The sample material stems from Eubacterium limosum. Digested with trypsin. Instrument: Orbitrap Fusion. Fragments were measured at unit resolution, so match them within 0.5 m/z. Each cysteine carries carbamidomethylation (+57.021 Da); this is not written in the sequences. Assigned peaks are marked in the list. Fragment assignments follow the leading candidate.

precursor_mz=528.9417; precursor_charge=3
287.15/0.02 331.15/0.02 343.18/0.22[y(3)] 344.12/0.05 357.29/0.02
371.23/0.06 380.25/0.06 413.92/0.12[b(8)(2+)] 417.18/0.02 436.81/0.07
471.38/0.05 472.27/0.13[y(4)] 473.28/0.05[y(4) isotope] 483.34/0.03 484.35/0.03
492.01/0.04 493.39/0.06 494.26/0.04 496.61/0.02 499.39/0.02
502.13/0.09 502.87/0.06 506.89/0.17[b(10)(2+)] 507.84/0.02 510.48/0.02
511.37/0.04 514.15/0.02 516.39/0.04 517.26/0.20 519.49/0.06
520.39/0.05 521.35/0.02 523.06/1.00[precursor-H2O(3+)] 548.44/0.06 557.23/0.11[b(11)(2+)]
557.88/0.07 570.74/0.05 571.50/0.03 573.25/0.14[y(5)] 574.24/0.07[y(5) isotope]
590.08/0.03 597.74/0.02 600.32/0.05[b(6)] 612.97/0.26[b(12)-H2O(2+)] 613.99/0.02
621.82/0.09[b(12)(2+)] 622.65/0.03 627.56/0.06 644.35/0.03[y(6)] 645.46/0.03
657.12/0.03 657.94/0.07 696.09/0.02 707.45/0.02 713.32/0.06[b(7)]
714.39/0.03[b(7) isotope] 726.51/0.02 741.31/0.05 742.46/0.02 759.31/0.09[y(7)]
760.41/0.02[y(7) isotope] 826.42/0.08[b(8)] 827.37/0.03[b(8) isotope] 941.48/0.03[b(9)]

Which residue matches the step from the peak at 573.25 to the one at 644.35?
The spacing of 71.10 matches alanine (A), whose residue mass is 71.04.

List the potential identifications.
GPVTNMLIDATEPAR 0.99

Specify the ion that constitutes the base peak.
m/z 523.06 corresponds to precursor-H2O(3+), i.e. the whole peptide after loss of water.

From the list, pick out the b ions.
b6, b7, b8, b9, b10, b11 and b12.

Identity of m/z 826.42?
m/z 826.42 is b(8): the first 8 residues (GPVTNMLI), charge 1+.